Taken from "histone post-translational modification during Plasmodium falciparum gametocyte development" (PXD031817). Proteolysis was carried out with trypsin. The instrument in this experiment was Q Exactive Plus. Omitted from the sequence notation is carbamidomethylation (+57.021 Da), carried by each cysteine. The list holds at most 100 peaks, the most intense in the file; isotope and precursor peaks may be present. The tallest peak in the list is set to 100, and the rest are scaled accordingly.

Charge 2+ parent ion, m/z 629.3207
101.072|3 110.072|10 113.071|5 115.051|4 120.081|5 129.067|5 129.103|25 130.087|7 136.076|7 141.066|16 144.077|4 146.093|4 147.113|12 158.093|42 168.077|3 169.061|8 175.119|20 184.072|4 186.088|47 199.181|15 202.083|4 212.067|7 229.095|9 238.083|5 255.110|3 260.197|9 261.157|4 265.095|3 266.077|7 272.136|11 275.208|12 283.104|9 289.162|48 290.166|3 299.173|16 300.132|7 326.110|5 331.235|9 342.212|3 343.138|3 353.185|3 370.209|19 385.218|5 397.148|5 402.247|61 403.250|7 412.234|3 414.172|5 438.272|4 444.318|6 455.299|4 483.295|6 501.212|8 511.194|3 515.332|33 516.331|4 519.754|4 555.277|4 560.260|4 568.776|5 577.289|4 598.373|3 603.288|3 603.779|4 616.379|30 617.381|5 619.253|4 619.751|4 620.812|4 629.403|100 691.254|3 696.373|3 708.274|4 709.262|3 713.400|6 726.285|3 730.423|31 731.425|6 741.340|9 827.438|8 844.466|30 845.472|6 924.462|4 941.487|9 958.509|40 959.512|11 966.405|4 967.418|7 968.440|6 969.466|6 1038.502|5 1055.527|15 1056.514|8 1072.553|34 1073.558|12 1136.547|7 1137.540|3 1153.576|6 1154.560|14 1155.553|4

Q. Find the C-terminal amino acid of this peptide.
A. Arginine, written R.

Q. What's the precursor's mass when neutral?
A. 1256.627 Da, from (m/z − 1.00728) × 2.

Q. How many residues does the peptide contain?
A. It has 11 residues.

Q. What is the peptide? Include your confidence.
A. NANNNNTIINR, secure

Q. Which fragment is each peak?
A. [(402.247, "y3"), (289.162, "y2"), (186.088, "b2"), (158.093, "a2"), (958.509, "y8"), (1072.553, "y9"), (515.332, "y4"), (730.423, "y6"), (616.379, "y5"), (844.466, "y7"), (175.119, "y1"), (1055.527, "y9-NH3"), (1073.558, "y9 M+1"), (272.136, "a3"), (959.512, "y8 M+1"), (283.104, "b3-NH3"), (941.487, "y8-NH3"), (229.095, "int NN"), (169.061, "b2-NH3"), (827.438, "y7-NH3"), (300.132, "b3"), (403.250, "y3 M+1"), (713.400, "y6-NH3"), (731.425, "y6 M+1"), (845.472, "y7 M+1"), (385.218, "y3-NH3"), (617.381, "y5 M+1"), (414.172, "b4"), (397.148, "b4-NH3"), (516.331, "y4 M+1"), (620.812, "precursor-NH3++"), (511.194, "b5-NH3"), (726.285, "b7-NH3"), (598.373, "y5-H2O"), (343.138, "int NNN"), (290.166, "y2 M+1"), (168.077, "b2-H2O")]

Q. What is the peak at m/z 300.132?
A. m/z: 300.132 | Ion: b3 | Description: the first 3 residues (NAN), charge 1+

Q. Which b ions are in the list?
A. b2, b3 and b4.